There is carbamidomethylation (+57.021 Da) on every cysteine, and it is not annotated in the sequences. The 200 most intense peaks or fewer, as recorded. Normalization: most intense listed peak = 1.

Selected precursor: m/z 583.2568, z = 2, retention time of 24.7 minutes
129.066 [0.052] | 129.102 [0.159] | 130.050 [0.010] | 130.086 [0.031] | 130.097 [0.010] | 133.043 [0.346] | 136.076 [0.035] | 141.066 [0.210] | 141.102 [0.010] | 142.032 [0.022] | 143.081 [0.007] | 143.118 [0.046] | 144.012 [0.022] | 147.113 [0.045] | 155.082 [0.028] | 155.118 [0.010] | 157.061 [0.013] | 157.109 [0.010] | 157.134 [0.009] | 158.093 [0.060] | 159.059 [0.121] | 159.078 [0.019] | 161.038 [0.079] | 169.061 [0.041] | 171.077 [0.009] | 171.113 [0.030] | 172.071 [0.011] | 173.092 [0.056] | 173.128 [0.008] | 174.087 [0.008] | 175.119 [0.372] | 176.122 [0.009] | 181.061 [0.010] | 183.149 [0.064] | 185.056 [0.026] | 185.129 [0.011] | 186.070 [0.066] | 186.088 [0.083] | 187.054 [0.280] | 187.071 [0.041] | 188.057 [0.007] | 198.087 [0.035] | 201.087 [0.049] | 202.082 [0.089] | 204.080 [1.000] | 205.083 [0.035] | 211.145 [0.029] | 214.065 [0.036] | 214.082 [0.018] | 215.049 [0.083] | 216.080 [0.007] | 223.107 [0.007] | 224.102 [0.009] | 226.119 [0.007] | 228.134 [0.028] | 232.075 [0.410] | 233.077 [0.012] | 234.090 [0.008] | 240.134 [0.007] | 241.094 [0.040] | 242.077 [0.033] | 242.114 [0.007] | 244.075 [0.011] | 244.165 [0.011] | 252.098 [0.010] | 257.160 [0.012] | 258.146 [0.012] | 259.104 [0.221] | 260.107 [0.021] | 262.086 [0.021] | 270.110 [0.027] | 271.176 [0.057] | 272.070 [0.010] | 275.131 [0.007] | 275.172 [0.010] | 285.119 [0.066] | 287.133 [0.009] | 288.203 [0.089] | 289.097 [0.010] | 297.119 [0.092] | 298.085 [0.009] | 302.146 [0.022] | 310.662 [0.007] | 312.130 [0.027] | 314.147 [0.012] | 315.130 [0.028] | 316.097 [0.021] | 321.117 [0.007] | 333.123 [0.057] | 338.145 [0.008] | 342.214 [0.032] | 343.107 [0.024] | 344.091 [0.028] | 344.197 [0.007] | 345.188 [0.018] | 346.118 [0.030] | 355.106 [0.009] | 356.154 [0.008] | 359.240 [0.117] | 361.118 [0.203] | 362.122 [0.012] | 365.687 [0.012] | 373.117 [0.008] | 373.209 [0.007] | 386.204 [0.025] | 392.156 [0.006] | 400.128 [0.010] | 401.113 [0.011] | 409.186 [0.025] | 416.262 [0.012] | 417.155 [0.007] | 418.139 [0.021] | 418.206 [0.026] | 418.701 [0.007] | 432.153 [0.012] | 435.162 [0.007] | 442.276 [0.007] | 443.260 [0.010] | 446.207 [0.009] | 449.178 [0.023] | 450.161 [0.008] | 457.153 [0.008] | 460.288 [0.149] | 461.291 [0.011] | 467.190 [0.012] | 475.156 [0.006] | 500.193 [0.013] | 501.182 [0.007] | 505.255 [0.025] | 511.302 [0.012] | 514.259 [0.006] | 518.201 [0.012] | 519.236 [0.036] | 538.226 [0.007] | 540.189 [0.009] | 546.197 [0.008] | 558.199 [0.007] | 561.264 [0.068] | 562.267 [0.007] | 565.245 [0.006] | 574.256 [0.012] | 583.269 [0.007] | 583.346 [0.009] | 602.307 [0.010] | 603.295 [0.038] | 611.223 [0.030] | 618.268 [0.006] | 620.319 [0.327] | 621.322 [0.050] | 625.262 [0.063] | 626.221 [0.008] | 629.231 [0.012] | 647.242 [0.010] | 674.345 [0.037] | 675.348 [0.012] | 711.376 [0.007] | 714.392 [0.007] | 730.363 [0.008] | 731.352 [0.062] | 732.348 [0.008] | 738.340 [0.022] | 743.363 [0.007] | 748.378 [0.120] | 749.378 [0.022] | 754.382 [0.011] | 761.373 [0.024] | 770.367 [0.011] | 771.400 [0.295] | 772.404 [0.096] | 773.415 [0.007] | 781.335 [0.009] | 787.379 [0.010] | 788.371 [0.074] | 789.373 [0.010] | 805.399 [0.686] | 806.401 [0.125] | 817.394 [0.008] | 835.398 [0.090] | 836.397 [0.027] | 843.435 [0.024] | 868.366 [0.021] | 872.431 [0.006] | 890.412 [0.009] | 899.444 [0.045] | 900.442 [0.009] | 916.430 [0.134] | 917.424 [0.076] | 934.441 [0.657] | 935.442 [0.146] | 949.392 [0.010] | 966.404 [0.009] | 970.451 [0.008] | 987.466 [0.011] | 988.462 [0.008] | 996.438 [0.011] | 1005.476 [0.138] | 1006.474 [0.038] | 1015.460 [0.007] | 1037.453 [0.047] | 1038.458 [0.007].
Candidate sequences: {"CAEGQCTALR": "confident"}
Theoretical neutral mass: 1164.5016 Da | Bond coverage: 9 of 9 | Neutral mass: 1164.499 Da
Matched peaks: a1 (133.043), int(TA-H2O) (155.082), y1-H2O (157.109), int(AL-CO) (157.134), y1-NH3 (158.093), int(EG-CO) (159.078), int(EG-H2O) (169.061), int(TA) (173.092), y1 (175.119), y1 isotope (176.122), int(AL) (185.129), int(GQ) (186.088), int(EG) (187.071), int(AE) (201.087), a2 (204.080), a2 isotope (205.083), b2-H2O (214.065), b2 (232.075), b2 isotope (233.077), int(CT-CO) (234.090), int(CT-H2O) (244.075), int(CT) (262.086), y2-NH3 (271.176), y2 (288.203), int(QC) (289.097), int(EGQ-H2O) (297.119), y5-NH3 2+ (302.146), y5 2+ (310.662), int(EGQ) (315.130), a3 (333.123), y3-NH3 (342.214), b3-H2O (343.107), int(GQC) (346.118), y3 (359.240), b3 (361.118), b3 isotope (362.122), y6-H2O 2+ (365.687), b4-H2O (400.128), b4 (418.139), y4-H2O (442.276), y4-NH3 (443.260), int(CTAL) (446.207), y4 (460.288), y4 isotope (461.291), a5 (518.201), b5 (546.197), p-H2O 2+ (574.256), y5-H2O (602.307), y5-NH3 (603.295), y5 (620.319), y5 isotope (621.322), y6-H2O (730.363), y6-NH3 (731.352), y6 (748.378), y6 isotope (749.378), y7-NH3 (788.371), y7-NH3 isotope (789.373), y7 (805.399), y7 isotope (806.401), y8-H2O (916.430), y8 (934.441), y8 isotope (935.442), y9-H2O (987.466), y9-H2O isotope (988.462), y9 (1005.476), y9 isotope (1006.474)
Likely co-fragmented peptide: SNGAPLSESM(ox)R [z=2] - b2 (202.082), b3 (259.104), y3 (409.186), y4 (538.226), y5 (625.262), y7 (835.398)

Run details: Digested with trypsin. Spectra from Q Exactive.